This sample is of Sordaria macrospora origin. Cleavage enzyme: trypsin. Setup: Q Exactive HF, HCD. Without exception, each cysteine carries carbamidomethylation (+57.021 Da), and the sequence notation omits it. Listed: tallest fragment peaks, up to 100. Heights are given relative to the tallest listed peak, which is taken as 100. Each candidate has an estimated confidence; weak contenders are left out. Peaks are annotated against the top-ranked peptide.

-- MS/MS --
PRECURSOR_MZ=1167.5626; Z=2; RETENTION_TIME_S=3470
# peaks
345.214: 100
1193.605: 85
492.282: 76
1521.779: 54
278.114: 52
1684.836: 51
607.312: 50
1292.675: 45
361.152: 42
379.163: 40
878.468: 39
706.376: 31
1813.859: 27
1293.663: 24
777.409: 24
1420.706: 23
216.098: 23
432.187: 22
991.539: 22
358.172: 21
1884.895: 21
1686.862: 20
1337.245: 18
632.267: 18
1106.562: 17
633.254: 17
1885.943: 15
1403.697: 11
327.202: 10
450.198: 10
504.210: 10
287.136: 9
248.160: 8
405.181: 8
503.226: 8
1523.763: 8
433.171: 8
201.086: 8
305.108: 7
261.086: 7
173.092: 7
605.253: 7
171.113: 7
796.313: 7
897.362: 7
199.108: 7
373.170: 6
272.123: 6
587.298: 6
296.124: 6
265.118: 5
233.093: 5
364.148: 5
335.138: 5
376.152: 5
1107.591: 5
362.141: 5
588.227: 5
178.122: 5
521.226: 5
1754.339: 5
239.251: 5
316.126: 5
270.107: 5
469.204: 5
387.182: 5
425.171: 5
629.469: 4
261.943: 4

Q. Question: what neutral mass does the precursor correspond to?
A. 2333.111 Da [(m/z − 1.00728) × 2].

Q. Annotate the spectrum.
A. 248.160 is y2 | 345.214 is y3 | 492.282 is y4 | 607.312 is y5 | 706.376 is y6 | 777.409 is y7 | 878.468 is y8 | 991.539 is y9 | 1106.562 is y10 | 1193.605 is y11 | 1292.675 is y12 | 1420.706 is y13 | 1521.779 is y14 | 1684.836 is y15 | 1813.859 is y16 | 1884.895 is y17 | 278.114 is b2 | 379.163 is b3 | 450.198 is b4 | 521.226 is b5 | 327.202 is y3-H2O | 1403.697 is y13-NH3 | 261.086 is b2-NH3 | 361.152 is b3-H2O | 362.141 is b3-NH3 | 432.187 is b4-H2O | 433.171 is b4-NH3 | 503.226 is b5-H2O | 504.210 is b5-NH3 | 632.267 is b6-H2O | 633.254 is b6-NH3 | 796.313 is b7-NH3 | 897.362 is b8-NH3 | 171.113 is internal-AV | 173.092 is internal-TA | 199.108 is internal-PT | 201.086 is internal-AE | 216.098 is internal-NT | 265.118 is internal-YT | 272.123 is internal-AAE | 287.136 is internal-NTA | 358.172 is internal-NTAA | 364.148 is internal-AEY | 373.170 is internal-TAAE

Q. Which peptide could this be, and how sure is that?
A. YNTAAEYTQVSDITAVDFPTK
Est. probability: 99%

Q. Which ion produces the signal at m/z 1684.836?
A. Peak at m/z 1684.836, assigned y15: the last 15 residues (YTQVSDITAVDFPTK), charge 1+.